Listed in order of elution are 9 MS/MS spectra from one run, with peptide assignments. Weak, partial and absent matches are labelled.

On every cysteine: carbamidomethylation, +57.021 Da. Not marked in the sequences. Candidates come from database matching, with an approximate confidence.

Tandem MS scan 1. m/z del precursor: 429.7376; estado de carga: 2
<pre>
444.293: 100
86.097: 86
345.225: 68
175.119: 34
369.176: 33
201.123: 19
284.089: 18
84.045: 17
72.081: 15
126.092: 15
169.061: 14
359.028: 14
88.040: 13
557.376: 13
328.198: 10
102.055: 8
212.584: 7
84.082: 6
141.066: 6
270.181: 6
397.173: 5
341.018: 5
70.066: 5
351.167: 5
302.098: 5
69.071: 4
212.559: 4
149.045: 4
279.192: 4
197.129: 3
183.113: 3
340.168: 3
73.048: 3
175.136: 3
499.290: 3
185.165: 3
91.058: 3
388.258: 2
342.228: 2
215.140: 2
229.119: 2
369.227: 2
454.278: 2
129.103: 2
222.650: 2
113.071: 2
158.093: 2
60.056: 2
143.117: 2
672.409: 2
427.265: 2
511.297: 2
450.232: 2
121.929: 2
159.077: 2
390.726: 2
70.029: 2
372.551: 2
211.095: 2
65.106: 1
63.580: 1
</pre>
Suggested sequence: EGDIVK(ac)R (highly likely)
Intensity explained: 75%
Bonds covered: 5 of 6
Protein's organism: Homo sapiens
Peak identities: 175.119 = y1 | 345.225 = y2 | 444.293 = y3 | 557.376 = y4 | 279.192 = y4^2+ | 672.409 = y5 | 302.098 = b3 | 158.093 = y1-17 | 328.198 = y2-17 | 427.265 = y3-17 | 169.061 = b2-18 | 284.089 = b3-18 | 397.173 = b4-18 | 102.055 = a1 | 159.077 = a2 | 201.123 = internal-DI-28 | 229.119 = internal-DI | 270.181 = internal-VK(ac) | 72.081 = immonium V | 84.045 = immonium E-18 | 86.097 = immonium L/I | 88.040 = immonium D | 126.092 = immonium K(ac)-17 | 143.117 = immonium K(ac)

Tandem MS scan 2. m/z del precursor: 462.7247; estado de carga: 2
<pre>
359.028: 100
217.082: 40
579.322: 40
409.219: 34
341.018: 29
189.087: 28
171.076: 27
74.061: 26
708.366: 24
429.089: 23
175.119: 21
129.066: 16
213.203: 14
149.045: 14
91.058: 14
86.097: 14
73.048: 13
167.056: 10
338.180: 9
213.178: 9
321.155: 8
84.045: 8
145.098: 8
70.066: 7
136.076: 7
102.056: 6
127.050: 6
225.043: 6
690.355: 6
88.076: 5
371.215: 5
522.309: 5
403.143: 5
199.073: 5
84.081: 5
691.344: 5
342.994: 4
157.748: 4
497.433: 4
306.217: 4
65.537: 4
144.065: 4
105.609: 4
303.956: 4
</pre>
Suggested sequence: TDEGIAYR (highly likely)
Intensity explained: 46%
Bonds covered: 6 of 7
Protein's organism: Homo sapiens
Peak identities: 175.119 = y1 | 338.180 = y2 | 409.219 = y3 | 522.309 = y4 | 579.322 = y5 | 708.366 = y6 | 217.082 = b2 | 403.143 = b4 | 321.155 = y2-17 | 690.355 = y6-18 | 691.344 = y6-17 | 199.073 = b2-18 | 74.061 = a1 | 189.087 = a2 | 84.045 = immonium E-18 | 86.097 = immonium L/I | 102.056 = immonium E | 136.076 = immonium Y

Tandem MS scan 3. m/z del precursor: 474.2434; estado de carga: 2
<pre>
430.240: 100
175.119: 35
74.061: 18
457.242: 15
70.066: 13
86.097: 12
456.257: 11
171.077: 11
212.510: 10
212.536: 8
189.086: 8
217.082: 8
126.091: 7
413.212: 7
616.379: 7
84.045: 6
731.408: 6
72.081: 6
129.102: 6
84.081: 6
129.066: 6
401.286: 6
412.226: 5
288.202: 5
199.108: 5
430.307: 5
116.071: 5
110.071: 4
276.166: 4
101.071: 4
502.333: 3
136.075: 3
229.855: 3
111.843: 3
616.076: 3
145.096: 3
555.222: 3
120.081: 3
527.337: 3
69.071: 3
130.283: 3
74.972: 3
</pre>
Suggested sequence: no confident match

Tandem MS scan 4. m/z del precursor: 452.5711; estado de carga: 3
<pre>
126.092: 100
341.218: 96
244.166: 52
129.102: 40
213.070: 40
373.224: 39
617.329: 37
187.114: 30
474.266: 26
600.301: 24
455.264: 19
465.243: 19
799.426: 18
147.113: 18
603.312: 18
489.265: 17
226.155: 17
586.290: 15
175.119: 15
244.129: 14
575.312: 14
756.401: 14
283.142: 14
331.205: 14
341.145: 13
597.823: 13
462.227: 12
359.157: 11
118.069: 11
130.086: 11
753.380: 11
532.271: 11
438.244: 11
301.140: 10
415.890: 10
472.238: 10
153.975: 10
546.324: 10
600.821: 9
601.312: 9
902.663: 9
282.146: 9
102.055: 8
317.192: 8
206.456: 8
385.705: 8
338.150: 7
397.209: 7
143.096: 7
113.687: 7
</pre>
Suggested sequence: not identified

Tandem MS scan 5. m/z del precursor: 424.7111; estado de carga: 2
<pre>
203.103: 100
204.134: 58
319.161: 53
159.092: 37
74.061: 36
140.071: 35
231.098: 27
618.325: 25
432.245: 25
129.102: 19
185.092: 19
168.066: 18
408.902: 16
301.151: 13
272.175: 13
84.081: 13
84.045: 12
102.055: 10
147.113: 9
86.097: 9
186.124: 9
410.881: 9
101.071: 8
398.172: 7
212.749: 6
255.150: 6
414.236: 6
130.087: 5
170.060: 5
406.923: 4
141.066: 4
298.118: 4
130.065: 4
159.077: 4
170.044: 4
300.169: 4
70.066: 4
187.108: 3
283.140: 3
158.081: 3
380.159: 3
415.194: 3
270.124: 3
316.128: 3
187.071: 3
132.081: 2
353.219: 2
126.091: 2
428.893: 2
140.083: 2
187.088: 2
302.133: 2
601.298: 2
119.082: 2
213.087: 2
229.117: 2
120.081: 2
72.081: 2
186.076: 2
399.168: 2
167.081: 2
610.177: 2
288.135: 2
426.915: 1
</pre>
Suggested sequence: TEWLDGK (highly likely)
Intensity explained: 72%
Bonds covered: 5 of 6
Peak identities: 147.113 = y1 | 204.134 = y2 | 319.161 = y3 | 432.245 = y4 | 618.325 = y5 | 231.098 = b2 | 129.102 = y1-18 | 130.087 = y1-17 | 186.124 = y2-18 | 187.108 = y2-17 | 301.151 = y3-18 | 302.133 = y3-17 | 414.236 = y4-18 | 601.298 = y5-17 | 213.087 = b2-18 | 399.168 = b3-18 | 74.061 = a1 | 203.103 = a2 | 229.117 = internal-LD | 272.175 = internal-WL-28 | 288.135 = internal-EW-28 | 298.118 = internal-EW-18 | 300.169 = internal-WL | 316.128 = internal-EW | 415.194 = internal-WLD | 84.045 = immonium E-18 | 84.081 = immonium K-17 | 86.097 = immonium L/I | 102.055 = immonium E | 159.092 = immonium W

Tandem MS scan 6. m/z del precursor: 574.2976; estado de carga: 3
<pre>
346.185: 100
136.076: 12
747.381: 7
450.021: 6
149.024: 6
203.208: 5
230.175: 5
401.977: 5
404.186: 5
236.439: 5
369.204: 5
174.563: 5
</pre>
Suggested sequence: not identified

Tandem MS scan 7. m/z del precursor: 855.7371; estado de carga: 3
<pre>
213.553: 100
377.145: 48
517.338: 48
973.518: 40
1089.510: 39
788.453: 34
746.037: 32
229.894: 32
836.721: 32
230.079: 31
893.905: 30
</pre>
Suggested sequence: AHEPTYFTVDCAEAGQGDVSIGIK (about even)
Peak identities: 517.338 = y5 | 788.453 = y8 | 973.518 = y10

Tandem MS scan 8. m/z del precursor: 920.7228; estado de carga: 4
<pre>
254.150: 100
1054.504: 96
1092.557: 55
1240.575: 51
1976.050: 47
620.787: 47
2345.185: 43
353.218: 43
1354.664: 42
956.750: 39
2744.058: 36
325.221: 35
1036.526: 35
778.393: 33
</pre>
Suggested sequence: ALEQGHTVAM(ox)WIPGVVPLSSLAQWGASVAM(ox)QAVSR (about even)
Peak identities: 778.393 = y7 | 1092.557 = y11 | 1054.504 = b10 | 1240.575 = b11 | 620.787 = b11^2+ | 1036.526 = b20-18^2+ | 254.150 = internal-PGV | 353.218 = internal-PGVV

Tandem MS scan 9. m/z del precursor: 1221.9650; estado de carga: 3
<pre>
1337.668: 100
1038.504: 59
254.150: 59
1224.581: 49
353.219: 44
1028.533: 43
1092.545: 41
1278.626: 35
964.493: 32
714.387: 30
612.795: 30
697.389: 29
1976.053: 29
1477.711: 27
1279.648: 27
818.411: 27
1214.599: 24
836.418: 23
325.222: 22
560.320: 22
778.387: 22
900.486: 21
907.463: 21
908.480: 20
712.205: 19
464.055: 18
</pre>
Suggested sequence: ALEQGHTVAMWIPGVVPLSSLAQWGASVAM(ox)QAVSR (highly likely)
Intensity explained: 78%
Bonds covered: 11 of 34
Protein's organism: Homo sapiens
Peak identities: 560.320 = y5 | 778.387 = y7 | 964.493 = y9 | 1092.545 = y11 | 1278.626 = y12 | 1477.711 = y14 | 836.418 = b8 | 907.463 = b9 | 1038.504 = b10 | 1224.581 = b11 | 612.795 = b11^2+ | 1337.668 = b12 | 714.387 = y7-64 | 900.486 = y9-64 | 818.411 = b8-18 | 1028.533 = b20-18^2+ | 254.150 = internal-PGV | 353.219 = internal-PGVV

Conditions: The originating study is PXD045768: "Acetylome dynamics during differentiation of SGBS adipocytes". This sample is of Homo sapiens origin. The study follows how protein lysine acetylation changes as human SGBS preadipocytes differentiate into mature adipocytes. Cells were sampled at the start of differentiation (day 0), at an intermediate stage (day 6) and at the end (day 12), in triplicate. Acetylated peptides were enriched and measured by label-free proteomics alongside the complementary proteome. Experimental condition: strain: SGBS; material: differentiating adipocytes (cells); treatment: adipogenic differentiation; extract: acetyl-lysine immunoaffinity enriched peptides. Enzymatic digestion was performed using trypsin. Spectra were acquired on Q Exactive HF.